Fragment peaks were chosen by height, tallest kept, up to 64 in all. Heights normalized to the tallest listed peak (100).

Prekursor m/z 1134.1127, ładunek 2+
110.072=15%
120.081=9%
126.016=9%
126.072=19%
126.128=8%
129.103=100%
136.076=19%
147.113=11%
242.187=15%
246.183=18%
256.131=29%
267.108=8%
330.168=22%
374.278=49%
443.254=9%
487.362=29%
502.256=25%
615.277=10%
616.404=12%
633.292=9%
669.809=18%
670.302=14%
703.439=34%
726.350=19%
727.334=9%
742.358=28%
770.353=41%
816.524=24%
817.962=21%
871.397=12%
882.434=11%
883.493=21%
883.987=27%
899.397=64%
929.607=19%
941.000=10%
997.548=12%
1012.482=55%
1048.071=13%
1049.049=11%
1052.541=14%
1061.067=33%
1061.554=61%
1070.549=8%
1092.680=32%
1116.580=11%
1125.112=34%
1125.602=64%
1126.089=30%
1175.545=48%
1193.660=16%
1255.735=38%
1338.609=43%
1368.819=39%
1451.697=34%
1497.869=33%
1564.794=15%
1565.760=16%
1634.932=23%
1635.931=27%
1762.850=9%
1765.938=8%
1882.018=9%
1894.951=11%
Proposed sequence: ATTLDMHELYYLLSEIKVK - almost certain, 99%
Chemical formula: C104H167N23O31S
Calculated monoisotopic mass: 2266.1919 Da
Share of listed intensity explained: 81%
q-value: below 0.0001
Neutral mass: 2266.211 Da
Stretches of unproven order: A1-T2
Annotated peaks:
* 110.072 = immonium H
* 129.103 = y1-H2O
* 136.076 = immonium Y
* 147.113 = y1
* 242.187 = internal IK
* 246.183 = y2
* 256.131 = b3-H2O
* 267.108 = internal HE
* 330.168 = internal TLD
* 374.278 = y3
* 443.254 = internal LLSE
* 487.362 = y4
* 502.256 = b5
* 615.277 = b6-H2O
* 616.404 = y5
* 633.292 = b6
* 669.809 = b11++
* 703.439 = y6
* 726.350 = b12++
* 742.358 = a7
* 770.353 = b7
* 816.524 = y7
* 817.962 = y13++
* 871.397 = a8
* 883.493 = y14++
* 899.397 = b8
* 929.607 = y8
* 941.000 = y15++
* 997.548 = y16++
* 1012.482 = b9
* 1048.071 = y17++
* 1052.541 = b18-NH3++
* 1061.067 = b18++
* 1092.680 = y9
* 1125.112 = precursor-H2O++
* 1125.602 = precursor-NH3++
* 1175.545 = b10
* 1255.735 = y10
* 1338.609 = b11
* 1368.819 = y11
* 1451.697 = b12
* 1497.869 = y12
* 1564.794 = b13
* 1634.932 = y13
* 1635.931 = y13 13C
* 1762.850 = b15-H2O

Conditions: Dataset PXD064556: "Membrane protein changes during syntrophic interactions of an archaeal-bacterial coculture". The study covers Nitratidesulfovibrio vulgaris str. Hildenborough and Methanococcus maripaludis S2. Sample details: material: whole cells; medium: CCMA medium, anaerobic, 37 °C; time: stationary phase. Digestion: trypsin. Fragmentation: HCD; instrument: Orbitrap Exploris 480.